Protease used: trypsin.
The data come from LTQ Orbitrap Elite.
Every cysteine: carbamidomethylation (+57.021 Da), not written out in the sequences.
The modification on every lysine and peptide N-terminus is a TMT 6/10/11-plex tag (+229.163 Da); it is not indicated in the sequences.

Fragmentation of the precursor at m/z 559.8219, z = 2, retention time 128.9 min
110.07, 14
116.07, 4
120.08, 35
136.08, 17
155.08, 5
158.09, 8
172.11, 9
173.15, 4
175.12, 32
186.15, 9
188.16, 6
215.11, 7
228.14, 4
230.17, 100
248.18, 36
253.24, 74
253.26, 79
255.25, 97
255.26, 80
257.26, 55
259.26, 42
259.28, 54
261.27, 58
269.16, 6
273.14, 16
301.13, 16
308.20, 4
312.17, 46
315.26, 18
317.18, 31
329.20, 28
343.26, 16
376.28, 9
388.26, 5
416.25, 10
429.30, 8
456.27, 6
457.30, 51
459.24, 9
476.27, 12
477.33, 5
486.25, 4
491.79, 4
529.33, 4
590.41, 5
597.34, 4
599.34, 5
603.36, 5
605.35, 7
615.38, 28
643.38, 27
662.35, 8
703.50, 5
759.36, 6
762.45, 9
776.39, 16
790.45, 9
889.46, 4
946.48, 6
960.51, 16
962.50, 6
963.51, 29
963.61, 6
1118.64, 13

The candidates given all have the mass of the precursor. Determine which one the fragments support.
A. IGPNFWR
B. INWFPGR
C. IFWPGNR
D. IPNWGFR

Answer: B
Compare the matched b and y ions: 3 for A, 9 for B, 3 for C and 3 for D.

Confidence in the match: 95%
Explained peaks: imm. F = 120.08; y1-NH3 = 158.09; y1 = 175.12; y2-NH3 = 215.11; intact tag = 230.17; y3-NH3 = 312.17; a1 = 315.26; y3 = 329.20; b1 = 343.26; a2 = 429.30; b2 = 457.30; y4-NH3 = 459.24; y4 = 476.27; a3 = 615.38; b3 = 643.38; y5 = 662.35; y6-NH3 = 759.36; a4 = 762.45; y6 = 776.39; b4 = 790.45; prec = 1118.64